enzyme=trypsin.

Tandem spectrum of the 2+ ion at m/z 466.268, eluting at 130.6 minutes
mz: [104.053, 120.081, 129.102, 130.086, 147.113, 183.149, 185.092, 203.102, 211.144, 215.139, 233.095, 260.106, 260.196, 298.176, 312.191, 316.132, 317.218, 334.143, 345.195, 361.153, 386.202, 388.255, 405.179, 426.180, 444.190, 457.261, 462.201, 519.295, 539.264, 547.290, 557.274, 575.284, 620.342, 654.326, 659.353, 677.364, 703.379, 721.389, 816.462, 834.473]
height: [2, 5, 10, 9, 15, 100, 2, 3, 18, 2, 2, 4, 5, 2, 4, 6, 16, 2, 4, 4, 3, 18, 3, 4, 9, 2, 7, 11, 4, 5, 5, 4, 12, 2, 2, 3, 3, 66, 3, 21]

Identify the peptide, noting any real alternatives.
PITTMAGIK (prob. 99%)

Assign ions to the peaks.
104.053 -> M immonium, 129.102 -> y1-H2O+, 130.086 -> y1-NH3+, 147.113 -> y1+, 183.149 -> a2+, 185.092 -> internal-TT-H2O, 203.102 -> internal-TT, 211.144 -> b2+, 215.139 -> internal-IT, 233.095 -> internal-TM, 260.106 -> internal-MAG, 260.196 -> y2+, 312.191 -> b3+, 316.132 -> internal-TTM-H2O, 317.218 -> y3+, 334.143 -> internal-TTM, 361.153 -> internal-TMAG, 388.255 -> y4+, 405.179 -> internal-TTMA, 457.261 -> p-H2O++, 519.295 -> y5+, 620.342 -> y6+, 654.326 -> b7-H2O+, 703.379 -> y7-H2O+, 721.389 -> y7+, 816.462 -> y8-H2O+, 834.473 -> y8+

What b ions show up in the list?
b2 and b3.

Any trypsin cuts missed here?
Missed cleavages: none.

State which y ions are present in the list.
y1, y2, y3, y4, y5, y6, y7 and y8.